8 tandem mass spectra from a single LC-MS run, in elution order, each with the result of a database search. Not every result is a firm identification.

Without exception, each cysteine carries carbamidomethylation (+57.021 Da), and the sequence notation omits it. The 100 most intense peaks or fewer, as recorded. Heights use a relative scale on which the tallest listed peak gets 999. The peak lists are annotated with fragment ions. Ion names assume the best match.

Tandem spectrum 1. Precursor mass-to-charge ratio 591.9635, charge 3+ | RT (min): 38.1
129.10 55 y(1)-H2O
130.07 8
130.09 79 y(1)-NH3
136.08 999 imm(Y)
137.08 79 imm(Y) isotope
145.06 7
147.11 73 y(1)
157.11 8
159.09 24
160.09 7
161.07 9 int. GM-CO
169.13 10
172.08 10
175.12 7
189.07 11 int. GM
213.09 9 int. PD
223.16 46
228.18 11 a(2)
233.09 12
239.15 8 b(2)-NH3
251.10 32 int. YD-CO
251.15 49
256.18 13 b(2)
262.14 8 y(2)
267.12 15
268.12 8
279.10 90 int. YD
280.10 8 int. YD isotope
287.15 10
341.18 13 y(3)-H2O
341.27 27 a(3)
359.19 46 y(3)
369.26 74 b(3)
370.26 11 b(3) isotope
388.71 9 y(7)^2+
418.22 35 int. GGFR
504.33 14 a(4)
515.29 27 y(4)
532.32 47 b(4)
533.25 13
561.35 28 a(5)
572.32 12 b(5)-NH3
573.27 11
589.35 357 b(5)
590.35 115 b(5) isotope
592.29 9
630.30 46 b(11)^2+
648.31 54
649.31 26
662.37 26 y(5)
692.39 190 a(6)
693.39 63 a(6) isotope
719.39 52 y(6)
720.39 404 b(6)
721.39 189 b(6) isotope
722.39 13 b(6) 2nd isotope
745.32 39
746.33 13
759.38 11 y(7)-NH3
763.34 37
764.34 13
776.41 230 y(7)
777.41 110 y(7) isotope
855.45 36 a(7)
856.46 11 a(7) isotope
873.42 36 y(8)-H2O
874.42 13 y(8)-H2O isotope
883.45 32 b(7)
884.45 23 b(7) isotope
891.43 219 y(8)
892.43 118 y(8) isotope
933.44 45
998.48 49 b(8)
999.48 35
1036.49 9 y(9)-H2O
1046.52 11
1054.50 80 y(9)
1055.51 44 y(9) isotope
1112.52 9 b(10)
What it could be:
* RVIYGMYDGGFRPDK | 0.99

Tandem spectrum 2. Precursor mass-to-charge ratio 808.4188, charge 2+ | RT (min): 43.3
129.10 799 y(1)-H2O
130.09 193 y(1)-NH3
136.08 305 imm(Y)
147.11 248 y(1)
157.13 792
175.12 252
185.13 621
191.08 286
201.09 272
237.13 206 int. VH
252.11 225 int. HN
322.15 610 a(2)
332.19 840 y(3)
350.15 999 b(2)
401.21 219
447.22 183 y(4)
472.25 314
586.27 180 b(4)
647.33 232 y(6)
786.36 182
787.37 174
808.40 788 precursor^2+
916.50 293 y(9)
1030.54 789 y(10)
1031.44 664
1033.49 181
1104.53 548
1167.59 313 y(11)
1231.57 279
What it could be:
* YWVHNGLVTVDGQK | 0.99

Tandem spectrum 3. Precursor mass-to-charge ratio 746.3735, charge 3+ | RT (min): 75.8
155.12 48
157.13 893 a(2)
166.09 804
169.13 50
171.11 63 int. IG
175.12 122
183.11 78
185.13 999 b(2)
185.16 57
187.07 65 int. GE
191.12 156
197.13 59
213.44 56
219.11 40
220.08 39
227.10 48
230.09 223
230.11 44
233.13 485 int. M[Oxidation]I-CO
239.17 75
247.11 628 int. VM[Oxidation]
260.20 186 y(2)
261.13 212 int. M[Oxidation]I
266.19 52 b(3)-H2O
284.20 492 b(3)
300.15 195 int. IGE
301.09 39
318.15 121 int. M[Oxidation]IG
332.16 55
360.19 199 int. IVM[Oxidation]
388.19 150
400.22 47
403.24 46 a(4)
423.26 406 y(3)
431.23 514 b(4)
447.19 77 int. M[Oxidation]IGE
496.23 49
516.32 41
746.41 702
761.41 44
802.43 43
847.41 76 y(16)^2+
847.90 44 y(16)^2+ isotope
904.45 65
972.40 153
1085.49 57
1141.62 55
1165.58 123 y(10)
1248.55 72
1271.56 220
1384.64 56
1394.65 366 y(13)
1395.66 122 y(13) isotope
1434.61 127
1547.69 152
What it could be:
* AIVM[Oxidation]IGEIGGDAEERAADYIK | 0.90

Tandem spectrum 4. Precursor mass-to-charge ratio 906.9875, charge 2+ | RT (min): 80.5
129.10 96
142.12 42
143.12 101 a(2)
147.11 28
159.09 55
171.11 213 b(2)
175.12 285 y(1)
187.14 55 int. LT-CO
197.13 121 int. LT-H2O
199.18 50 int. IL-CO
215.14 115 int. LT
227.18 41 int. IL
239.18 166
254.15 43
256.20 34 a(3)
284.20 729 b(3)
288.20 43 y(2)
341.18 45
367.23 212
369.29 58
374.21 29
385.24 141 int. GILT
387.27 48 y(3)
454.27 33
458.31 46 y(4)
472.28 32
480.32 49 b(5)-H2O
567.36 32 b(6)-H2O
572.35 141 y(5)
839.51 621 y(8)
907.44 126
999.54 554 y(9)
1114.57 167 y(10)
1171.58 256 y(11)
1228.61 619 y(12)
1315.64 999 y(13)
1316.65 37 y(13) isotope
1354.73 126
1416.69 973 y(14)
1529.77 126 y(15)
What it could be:
* IGILTSGGDCPGLNAVIR | 0.99

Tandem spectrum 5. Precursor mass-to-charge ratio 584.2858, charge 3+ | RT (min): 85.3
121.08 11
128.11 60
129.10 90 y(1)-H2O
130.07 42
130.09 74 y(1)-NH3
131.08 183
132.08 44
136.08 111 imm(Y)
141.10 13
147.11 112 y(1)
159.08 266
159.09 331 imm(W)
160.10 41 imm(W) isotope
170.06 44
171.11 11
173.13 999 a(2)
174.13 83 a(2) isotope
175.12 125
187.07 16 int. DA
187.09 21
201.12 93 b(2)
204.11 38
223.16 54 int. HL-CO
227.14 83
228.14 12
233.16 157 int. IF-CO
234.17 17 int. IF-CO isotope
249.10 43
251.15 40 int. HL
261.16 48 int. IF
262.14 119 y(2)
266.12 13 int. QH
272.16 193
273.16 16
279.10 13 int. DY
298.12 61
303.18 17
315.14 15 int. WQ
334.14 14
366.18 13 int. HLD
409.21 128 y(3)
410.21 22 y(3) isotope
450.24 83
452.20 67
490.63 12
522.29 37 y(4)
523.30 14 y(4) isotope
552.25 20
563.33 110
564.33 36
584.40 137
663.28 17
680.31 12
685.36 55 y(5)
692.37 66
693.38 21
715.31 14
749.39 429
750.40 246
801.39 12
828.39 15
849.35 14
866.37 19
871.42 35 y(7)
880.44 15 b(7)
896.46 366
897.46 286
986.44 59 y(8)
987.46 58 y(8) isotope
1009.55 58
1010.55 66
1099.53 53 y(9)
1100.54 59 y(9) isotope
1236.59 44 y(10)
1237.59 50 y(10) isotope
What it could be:
* SLWQHLDADYIFDK | 0.99
Probable co-eluting peptide: SALFGELFQR [z=2] - 159.08 -> b(2); 175.12 -> y(1); 272.16 -> b(3); 303.18 -> y(2); 450.24 -> y(3); 563.33 -> y(4); 692.37 -> y(5); 749.39 -> y(6); 896.46 -> y(7); 1009.55 -> y(8)

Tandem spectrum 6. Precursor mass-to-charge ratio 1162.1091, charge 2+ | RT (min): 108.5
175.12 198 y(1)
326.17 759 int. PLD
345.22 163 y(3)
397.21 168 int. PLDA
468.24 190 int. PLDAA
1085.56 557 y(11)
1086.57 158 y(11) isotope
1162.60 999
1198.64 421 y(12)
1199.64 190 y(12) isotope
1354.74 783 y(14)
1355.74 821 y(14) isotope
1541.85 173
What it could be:
* EWPLDAASVGVLGNGNVALDVAR | 0.60
* another sequence or form | 0.40

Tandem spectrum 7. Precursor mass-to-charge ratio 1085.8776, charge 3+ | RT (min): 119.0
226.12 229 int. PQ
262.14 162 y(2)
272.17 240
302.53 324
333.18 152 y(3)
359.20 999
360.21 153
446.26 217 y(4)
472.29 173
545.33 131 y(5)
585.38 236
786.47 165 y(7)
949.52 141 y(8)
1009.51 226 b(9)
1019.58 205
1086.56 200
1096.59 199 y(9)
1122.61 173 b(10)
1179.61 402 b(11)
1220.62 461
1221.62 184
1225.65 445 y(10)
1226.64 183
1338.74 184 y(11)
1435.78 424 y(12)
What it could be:
* LVLGQMHETLGPQEGDDPIEFYIQVLADK | 0.85
* another sequence or form | 0.15

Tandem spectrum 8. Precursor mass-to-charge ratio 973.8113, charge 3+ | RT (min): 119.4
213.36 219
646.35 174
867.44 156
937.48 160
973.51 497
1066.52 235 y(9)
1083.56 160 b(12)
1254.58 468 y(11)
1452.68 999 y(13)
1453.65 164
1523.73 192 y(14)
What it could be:
* AAGIETIDALAGAIEAPTGMNADTFETLR | 0.60
* another sequence or form | 0.40

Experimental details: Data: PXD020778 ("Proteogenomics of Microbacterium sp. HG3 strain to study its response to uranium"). Sample from Microbacterium sp. Sample details: strain: HG3. Digestion of the proteins employed trypsin. Acquisition was done on Q Exactive HF.